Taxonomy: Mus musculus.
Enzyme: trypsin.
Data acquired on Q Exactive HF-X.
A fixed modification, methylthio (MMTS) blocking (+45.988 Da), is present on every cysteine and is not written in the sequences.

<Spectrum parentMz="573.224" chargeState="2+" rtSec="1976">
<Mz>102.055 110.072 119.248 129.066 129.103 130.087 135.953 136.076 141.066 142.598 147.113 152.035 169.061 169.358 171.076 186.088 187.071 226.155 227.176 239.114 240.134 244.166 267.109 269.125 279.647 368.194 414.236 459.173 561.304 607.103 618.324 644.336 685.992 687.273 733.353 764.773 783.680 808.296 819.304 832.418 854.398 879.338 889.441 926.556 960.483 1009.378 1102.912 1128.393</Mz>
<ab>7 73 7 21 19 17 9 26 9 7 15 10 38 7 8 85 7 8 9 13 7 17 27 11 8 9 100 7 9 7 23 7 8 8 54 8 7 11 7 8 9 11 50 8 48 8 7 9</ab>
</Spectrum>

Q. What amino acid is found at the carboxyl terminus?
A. Lysine, i.e. K.

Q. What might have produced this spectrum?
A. HEAYGECYK (98%)

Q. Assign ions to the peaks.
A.
147.113 → y1
459.173 → y3
808.296 → y6
879.338 → y7
267.109 → b2
687.273 → b6
129.103 → y1-H2O
130.087 → y1-NH3
239.114 → a2
102.055 → immonium E
110.072 → immonium H
136.076 → immonium Y